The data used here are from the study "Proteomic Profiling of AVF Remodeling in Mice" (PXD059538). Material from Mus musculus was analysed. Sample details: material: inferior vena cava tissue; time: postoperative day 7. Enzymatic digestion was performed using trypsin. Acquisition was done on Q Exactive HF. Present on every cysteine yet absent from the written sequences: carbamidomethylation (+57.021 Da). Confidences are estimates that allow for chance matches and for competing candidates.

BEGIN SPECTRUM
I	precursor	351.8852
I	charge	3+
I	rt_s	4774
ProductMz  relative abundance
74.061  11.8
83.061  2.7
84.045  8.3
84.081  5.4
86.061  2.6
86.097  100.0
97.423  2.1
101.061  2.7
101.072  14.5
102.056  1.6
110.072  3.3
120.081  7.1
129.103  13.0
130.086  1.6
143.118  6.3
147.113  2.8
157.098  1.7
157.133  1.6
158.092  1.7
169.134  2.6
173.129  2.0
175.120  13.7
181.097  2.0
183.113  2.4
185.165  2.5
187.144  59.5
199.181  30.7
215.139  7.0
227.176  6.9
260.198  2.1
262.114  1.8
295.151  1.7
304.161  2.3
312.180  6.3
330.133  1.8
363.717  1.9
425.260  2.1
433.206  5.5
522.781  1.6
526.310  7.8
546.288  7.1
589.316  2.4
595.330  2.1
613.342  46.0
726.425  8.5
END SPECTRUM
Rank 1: TLLISTLHR
Match confidence: 90%
Alternative assignments: KKAIHLSEK - 5%
Modifications: none; Precursor error: -0.4 ppm; Backbone bonds with an ion: 7 of 8
Identified fragments (top candidate): a1 = 74.061; Imm-L/I = 86.097; Imm-H = 110.072; y1-17 = 158.092; y1 = 175.120; a2 = 187.144; internal-LL-28 = 199.181; b2 = 215.139; internal-LL = 227.176; y2-17 = 295.151; y2 = 312.180; y6(2+) = 363.717; y3 = 425.260; y4 = 526.310; y5-18 = 595.330; y5 = 613.342; y6 = 726.425